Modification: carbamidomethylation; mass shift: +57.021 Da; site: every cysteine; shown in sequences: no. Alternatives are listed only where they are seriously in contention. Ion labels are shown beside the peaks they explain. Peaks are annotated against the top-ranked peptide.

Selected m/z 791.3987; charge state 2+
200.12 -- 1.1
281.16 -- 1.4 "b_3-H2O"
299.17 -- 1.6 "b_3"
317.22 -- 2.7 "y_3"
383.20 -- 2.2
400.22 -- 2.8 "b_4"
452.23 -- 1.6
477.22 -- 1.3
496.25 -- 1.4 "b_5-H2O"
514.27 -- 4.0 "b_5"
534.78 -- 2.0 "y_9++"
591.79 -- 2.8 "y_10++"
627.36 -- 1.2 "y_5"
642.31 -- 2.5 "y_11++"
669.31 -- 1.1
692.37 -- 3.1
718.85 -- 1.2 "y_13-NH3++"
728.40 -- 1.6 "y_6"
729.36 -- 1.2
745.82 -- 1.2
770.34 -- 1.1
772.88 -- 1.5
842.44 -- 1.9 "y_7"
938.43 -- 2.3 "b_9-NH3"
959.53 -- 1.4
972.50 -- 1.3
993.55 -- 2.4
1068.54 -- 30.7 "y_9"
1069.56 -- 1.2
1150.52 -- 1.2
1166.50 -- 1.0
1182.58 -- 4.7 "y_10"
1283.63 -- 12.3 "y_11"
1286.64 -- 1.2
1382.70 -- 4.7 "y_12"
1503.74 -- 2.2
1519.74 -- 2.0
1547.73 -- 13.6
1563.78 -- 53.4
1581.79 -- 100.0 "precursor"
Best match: QAVTNPENTFYAVK 0.99
Calculated monoisotopic mass: 1580.7835 Da | Intensity explained: 65% | Cleavages seen: 8 of 13 | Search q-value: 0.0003 | From protein: Chaperone dnaK (AM587_10010429, W2HXT6) | Residues whose order the peaks leave open: Q1-A2, P6-E7, F10-Y11, A12-K14

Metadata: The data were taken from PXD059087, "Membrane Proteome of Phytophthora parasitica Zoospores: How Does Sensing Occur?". Source species: Phytophthora nicotianae. Conditions of this sample: material: zoospore cell body membrane fraction; time: zoospore stage; medium: V8 liquid medium, then 2% water agar for 7 days, zoospores released in water; extract: membrane-enriched (Mem-PER), SDS-PAGE gel band in-gel tryptic digest. enzyme=trypsin. Run on timsTOF Pro.